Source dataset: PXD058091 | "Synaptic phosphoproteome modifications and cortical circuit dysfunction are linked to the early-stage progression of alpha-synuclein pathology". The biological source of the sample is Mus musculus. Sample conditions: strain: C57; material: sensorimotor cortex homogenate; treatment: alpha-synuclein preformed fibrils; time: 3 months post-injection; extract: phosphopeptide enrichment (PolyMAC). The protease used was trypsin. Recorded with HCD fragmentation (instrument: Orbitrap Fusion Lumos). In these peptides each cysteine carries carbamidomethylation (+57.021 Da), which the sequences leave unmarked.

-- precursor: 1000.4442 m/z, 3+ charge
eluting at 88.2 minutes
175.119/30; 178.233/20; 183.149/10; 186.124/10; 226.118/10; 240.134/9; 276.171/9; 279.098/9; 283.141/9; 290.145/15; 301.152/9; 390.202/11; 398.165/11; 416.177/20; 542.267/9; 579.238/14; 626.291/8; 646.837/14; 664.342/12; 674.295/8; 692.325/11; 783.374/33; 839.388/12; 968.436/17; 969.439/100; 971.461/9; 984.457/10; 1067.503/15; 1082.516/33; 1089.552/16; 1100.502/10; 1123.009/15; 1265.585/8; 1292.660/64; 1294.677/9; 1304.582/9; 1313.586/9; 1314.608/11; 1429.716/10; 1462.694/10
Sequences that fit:
1) DGKDYIFEVMDCSM(ox)PLIGEHQVEDR (prob. 70%)
2) DGKDYIFEVM(ox)DCSMPLIGEHQVEDR (prob. 30%)
Positional isomers that this scan does not fully resolve.
Source protein: Synapsin-2 (Syn2, Q64332) | Organism: Mus musculus
Identified fragments for the leading candidate: 175.119 y1 | 290.145 y2 | 783.374 y6 | 969.439 y8 | 1082.516 y9 | 1292.660 y11 | 646.837 y11^2 | 301.152 b3 | 416.177 b4 | 579.238 b5 | 692.325 b6 | 839.388 b7 | 968.436 b8 | 1067.503 b9 | 283.141 b3-18 | 398.165 b4-18 | 186.124 int(GK) | 279.098 int(DY) | 390.202 int(IFE)